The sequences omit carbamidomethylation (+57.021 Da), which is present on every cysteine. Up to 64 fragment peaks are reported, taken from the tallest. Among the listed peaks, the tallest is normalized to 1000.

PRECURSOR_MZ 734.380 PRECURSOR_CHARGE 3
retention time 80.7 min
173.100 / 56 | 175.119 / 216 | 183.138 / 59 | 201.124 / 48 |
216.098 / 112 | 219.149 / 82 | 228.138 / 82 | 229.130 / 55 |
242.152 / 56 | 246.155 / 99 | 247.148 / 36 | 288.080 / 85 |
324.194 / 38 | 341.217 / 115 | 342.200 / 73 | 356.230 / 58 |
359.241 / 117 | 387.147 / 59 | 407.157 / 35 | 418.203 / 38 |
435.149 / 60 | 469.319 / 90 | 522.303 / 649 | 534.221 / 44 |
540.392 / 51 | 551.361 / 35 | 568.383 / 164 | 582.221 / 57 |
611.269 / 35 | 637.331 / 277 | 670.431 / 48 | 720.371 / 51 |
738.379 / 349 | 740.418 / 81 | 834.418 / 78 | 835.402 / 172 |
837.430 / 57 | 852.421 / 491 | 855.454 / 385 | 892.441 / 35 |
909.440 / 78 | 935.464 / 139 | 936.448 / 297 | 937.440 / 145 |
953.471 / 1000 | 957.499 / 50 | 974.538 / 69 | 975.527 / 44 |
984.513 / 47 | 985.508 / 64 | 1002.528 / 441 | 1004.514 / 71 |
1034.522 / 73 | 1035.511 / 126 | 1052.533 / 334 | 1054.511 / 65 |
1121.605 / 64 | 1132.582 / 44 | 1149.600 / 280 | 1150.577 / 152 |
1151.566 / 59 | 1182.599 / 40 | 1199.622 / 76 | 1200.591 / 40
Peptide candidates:
- KVQLVGDDFFVTNTDYLAR [0.99]
Modified residues: none; Explained intensity: 78%; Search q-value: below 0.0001; From protein: Enolase (eno, Q04KG2); Species: Streptococcus pneumoniae; Measured neutral mass: 2200.118 Da
Ions assigned: y8 953.471 | y4 522.303 | y7 852.421 | b9 1002.528 | b8 855.454 | y6 738.379 | y9 1052.533 | y8-NH3 936.448 | b10 1149.600 | y5 637.331 | y1 175.119 | y7-NH3 835.402 | b5 568.383 | y8-H2O 935.464 | y9-NH3 1035.511 | y3 359.241 | int VQL 341.217 | int TN 216.098 | y2 246.155 | b4 469.319 | y7-H2O 834.418 | y9-H2O 1034.522 | a9 974.538 | b9-NH3 985.508 | a10 1121.605 | int GDDF 435.149 | b3 356.230 | int QL 242.152 | y2-NH3 229.130 | y6-H2O 720.371 | int VT 201.124 | b9-H2O 984.513 | y7-NH3²⁺ 418.203 | b5-NH3 551.361

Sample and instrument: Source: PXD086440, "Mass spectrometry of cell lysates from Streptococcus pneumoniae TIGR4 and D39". Species listed for the study: Streptococcus pneumoniae TIGR4 and Streptococcus pneumoniae D39. Filtered lysates separated on Superdex 75 SEC; fractions 4-5 concentrated (10 kDa cutoff), run on 12% SDS-PAGE, Coomassie-stained bands excised and trypsin-digested; LC-MS/MS on Q Exactive HF. Sample details: strain: TIGR4; genotype: wild type; material: cell lysate; extract: size-exclusion fractions 4-5, >10 kDa, SDS-PAGE band. The proteins were cleaved with trypsin. Instrument of acquisition: Q Exactive HF.